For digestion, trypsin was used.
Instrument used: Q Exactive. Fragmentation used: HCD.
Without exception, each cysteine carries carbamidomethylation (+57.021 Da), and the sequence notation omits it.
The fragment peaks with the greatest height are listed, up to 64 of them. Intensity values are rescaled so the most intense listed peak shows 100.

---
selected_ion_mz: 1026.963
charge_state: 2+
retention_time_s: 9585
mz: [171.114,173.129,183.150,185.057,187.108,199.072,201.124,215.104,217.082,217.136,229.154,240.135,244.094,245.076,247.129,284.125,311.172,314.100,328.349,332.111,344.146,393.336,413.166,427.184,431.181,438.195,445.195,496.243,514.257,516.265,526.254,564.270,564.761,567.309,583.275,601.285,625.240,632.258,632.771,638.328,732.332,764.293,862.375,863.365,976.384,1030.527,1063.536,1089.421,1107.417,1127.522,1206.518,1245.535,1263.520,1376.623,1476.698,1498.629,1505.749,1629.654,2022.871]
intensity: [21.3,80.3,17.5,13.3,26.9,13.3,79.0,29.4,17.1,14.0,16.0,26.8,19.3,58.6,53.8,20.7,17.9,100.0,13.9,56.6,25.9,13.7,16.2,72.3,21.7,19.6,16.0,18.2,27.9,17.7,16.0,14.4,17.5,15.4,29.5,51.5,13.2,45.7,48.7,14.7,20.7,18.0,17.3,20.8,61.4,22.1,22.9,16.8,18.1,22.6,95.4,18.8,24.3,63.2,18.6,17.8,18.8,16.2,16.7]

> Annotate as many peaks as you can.
y2 at 247.129, b2 at 215.104, b3 at 344.146, b5 at 601.285, b6 at 732.332, b8 at 976.384, b9 at 1107.417, b10 at 1206.518, b11 at 1263.520, b11++ at 632.258, b12 at 1376.623, y4-H2O at 445.195, b5-H2O at 583.275, b9-H2O at 1089.421, b11-H2O at 1245.535, a2 at 187.108, internal DES-H2O at 314.100, internal DES at 332.111, internal VDES at 431.181

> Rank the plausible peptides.
DVEKEMEDMVGLVDESID [99%]

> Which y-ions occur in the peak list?
y2.

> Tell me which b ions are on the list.
b2, b3, b5, b6, b8, b9, b10, b11 and b12.

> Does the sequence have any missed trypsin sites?
1 left uncut: after K4.

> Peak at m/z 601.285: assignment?
For m/z 601.285, the assignment is b5: the first 5 residues (DVEKE), charge 1+.